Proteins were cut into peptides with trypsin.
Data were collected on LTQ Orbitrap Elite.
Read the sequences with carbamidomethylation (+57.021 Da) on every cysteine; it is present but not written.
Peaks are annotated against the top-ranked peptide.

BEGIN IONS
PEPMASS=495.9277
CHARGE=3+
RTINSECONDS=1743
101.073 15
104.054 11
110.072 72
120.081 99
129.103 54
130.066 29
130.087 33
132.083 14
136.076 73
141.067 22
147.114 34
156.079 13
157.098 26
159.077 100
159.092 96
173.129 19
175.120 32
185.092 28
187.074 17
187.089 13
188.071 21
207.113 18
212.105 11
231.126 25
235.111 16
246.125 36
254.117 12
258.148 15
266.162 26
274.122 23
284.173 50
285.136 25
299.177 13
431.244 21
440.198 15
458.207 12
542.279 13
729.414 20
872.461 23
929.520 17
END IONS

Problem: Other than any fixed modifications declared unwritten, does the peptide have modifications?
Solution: None.

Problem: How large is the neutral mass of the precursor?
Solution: 1484.761 Da, where the mass equals 3 times (m/z − 1.00728).

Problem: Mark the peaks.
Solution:
- y1, 147.114
- y2, 284.173
- y3, 431.244
- y6, 729.414
- y8, 929.520
- b2, 187.074
- y1-18, 129.103
- y1-17, 130.087
- y2-18, 266.162
- y4-17, 542.279
- a2, 159.077
- int(PS-28), 157.098
- int(PS), 185.092
- int(SW-28), 246.125
- int(SLG), 258.148
- int(SW), 274.122
- int(FH), 285.136
- int(PSWS), 458.207
- immonium Q, 101.073
- immonium H, 110.072
- immonium F, 120.081
- immonium W, 159.092

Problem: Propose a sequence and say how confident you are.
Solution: DAPSWSLGLQFHK
Confidence: 99%

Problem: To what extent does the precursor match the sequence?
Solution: Theoretical m/z 495.9210; mass error +13.5 ppm.

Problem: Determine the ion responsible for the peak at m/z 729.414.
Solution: m/z 729.414 = y6; the last 6 residues (GLQFHK), charge 1+.

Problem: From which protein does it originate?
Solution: Lysosome-associated membrane glycoprotein 5 (CLF_109050, G7YS77, Clonorchis sinensis), residues 133 to 145 (shared; other genes: 2).

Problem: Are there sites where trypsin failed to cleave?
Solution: It has none.